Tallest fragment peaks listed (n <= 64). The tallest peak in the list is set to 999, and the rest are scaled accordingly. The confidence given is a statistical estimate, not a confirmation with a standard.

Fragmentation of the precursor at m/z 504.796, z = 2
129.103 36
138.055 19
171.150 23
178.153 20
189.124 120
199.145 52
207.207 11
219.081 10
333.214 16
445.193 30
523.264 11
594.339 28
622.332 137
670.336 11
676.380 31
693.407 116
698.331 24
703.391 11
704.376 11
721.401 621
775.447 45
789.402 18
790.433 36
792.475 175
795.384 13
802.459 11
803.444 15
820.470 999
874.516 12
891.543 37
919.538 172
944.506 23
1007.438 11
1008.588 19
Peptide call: KEHQVVVVA
Reliability: almost certain, 99%
PTMs: none
Formula: C45H77N13O13
Monoisotopic mass: 1007.5764 Da
Bond coverage: 5 of 8
Species: Homo sapiens
Measured neutral mass: 1007.577 Da
Marked peaks: 171.150 (internal-VV-CO); 189.124 (y2); 199.145 (internal-VV); 523.264 (b4); 594.339 (a5); 622.332 (b5); 693.407 (a6); 703.391 (b6-H2O); 704.376 (b6-NH3); 721.401 (b6); 792.475 (a7); 802.459 (b7-H2O); 803.444 (b7-NH3); 820.470 (b7); 891.543 (a8); 919.538 (b8); 1008.588 (precursor)

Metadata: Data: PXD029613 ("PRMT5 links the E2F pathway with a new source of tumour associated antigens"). The sample was obtained from Homo sapiens. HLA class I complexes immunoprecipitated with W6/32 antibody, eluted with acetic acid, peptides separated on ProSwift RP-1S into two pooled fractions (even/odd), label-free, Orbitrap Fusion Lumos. Conditions of this sample: strain: HCT116; material: colon cancer cells. No digest: the peptides were measured without adding a protease. The data come from Orbitrap Fusion Lumos.